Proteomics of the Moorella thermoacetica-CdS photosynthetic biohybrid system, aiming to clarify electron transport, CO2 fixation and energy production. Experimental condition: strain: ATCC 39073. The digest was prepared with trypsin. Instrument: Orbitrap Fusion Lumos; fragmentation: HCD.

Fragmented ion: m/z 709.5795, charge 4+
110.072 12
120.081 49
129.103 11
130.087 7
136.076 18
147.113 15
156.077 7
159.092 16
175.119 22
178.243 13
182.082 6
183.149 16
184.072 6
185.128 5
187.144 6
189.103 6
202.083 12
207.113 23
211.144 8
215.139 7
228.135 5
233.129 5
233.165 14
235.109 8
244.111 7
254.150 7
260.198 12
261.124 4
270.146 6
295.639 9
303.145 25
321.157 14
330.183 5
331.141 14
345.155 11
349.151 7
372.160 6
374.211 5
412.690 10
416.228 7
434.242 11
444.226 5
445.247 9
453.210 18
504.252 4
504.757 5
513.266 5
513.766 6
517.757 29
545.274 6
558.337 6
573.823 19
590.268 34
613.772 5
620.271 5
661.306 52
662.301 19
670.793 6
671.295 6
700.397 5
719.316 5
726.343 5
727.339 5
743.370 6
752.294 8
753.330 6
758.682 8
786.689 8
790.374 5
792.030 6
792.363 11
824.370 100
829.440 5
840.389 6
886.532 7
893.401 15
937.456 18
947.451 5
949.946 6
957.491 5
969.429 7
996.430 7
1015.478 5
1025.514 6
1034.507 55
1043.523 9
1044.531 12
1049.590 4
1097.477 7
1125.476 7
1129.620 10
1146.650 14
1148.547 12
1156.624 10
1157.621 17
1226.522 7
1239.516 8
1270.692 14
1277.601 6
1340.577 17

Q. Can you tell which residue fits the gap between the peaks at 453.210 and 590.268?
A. Observed 137.058, residue mass 137.059, matched to histidine (H).

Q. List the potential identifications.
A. GGSFLTGWMLHNEQENPLYAHYDR
Posterior probability: 99%
Alternatives: -

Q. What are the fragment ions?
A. 110.072 is immonium H, 120.081 is immonium F, 136.076 is immonium Y, 159.092 is immonium W, 175.119 is y1, 183.149 is int PL-CO, 184.072 is b3-H2O, 187.144 is int LT-CO, 202.083 is b3, 207.113 is int SF-CO, 211.144 is int PL, 215.139 is int LT, 235.109 is int SF, 295.639 is y4++, 321.157 is a4, 331.141 is b4-H2O, 345.155 is int TGW, 349.151 is b4, 374.211 is int PLY, 412.690 is y6++, 444.226 is b5-H2O, 445.247 is int PLYA, 453.210 is y3, 517.757 is y8++, 545.274 is b6-H2O, 590.268 is y4, 661.306 is y5, 792.030 is y19+++, 792.363 is y19+++ isotope, 824.370 is y6, 893.401 is y14++, 937.456 is y7, 1034.507 is y8, 1148.547 is y9, 1277.601 is y10

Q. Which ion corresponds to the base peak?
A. It is y6 at m/z 824.370: the last 6 residues (YAHYDR), charge 1+.